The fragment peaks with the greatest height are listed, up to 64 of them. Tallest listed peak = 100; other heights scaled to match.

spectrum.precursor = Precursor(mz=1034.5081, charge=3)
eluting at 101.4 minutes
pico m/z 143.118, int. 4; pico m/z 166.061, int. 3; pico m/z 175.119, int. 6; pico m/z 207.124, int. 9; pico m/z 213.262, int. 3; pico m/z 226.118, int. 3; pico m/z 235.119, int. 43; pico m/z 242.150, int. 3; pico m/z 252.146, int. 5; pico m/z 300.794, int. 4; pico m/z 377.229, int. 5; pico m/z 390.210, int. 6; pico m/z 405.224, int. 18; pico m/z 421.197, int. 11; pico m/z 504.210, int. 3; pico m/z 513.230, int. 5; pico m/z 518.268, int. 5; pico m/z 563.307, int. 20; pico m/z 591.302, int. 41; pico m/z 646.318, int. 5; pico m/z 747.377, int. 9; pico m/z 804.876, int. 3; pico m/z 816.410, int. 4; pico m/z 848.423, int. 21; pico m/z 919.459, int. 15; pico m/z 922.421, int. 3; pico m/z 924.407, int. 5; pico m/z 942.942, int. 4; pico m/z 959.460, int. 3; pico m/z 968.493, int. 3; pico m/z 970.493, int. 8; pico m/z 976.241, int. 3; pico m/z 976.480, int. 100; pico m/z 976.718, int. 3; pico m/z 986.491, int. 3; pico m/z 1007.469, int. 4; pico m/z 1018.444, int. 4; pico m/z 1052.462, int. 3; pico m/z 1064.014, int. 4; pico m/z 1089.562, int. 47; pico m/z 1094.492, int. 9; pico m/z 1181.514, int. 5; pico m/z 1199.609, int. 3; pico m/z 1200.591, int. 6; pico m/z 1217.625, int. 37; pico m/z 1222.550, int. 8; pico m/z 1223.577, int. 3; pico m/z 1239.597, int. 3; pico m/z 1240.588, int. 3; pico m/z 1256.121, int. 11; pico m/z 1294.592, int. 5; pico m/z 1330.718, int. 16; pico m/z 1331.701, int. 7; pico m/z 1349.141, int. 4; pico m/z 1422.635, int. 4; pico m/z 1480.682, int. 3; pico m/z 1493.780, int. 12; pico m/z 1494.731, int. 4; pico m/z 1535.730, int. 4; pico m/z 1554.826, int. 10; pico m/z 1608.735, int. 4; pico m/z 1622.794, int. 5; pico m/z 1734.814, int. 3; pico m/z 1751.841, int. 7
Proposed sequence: GLPHWPQYDQKEEYLQIGATTQQSQR (confidence 0.99)
Molecular formula: C137H205N39O44
Calculated mass: 3100.5003 Da
Error: +0.7 ppm
Explained intensity: 82%
Bonds covered: 19 of 25
Peak assignments: 143.118 a2, 175.119 y1, 207.124 int. PH-CO, 226.118 int. PQ, 235.119 int. PH, 242.150 int. LQ, 377.229 a4, 390.210 y3, 405.224 b4, 421.197 int. PHW, 504.210 int. PQYD, 518.268 y4, 563.307 a5, 591.302 b5, 646.318 y5, 747.377 y6, 804.876 b13++, 816.410 b7, 848.423 y7, 919.459 y8, 942.942 b15++, 959.460 y9-NH3, 976.480 y9, 1089.562 y10, 1094.492 b9, 1199.609 y11-H2O, 1200.591 y11-NH3, 1217.625 y11, 1222.550 b10, 1256.121 y21++, 1330.718 y12, 1349.141 y22++, 1493.780 y13, 1608.735 b13, 1622.794 y14, 1734.814 y15-NH3, 1751.841 y15

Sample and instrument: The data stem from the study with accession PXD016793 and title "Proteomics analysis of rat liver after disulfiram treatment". The sample was prepared from Rattus norvegicus. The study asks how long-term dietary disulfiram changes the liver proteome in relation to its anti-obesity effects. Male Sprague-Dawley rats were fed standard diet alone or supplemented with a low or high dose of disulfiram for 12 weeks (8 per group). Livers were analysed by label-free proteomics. Experimental condition: strain: Sprague-Dawley; material: liver; treatment: disulfiram; dose: 100 mg/kg body weight; medium: standard diet; time: 12 weeks. Digestion protease: trypsin. The fragmentation method was HCD, and the measurements were made on Q Exactive.